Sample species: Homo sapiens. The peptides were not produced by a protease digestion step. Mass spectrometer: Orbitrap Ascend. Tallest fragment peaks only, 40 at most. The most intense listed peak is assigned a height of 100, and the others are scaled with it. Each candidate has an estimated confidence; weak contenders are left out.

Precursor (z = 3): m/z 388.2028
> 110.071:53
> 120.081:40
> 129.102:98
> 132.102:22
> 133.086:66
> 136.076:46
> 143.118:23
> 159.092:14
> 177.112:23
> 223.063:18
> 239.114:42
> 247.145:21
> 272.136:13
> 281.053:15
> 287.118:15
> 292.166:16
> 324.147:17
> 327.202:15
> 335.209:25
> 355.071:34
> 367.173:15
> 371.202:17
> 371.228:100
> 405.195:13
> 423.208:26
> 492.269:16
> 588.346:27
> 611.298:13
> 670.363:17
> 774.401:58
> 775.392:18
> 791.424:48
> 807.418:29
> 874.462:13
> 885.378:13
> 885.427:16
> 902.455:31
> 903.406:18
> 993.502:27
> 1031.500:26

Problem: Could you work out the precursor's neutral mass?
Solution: That works out to 1161.587 Da: (m/z − 1.00728) × 3.

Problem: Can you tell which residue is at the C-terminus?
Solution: L/I, leucine or isoleucine.

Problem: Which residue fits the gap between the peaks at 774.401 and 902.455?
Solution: Difference 128.054, in line with glutamine (Q) (residue mass 128.059).

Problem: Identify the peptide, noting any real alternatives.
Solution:
1. KYMLTHQEL (prob. 98%)

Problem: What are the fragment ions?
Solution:
mz,ion
774.40,b6
110.07,Imm-H
136.08,Imm-Y
902.46,b7
1031.50,b8
423.21,b3
132.10,y1
885.43,b7-NH3
292.17,b2
367.17,THQ internal
405.20,b3-H2O
874.46,a7

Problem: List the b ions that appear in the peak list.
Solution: b2, b3, b6, b7 and b8.

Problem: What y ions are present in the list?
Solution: y1.

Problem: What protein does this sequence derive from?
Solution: Kinesin-like protein KIF23 (KIF23, Q02241), residues 857 to 865.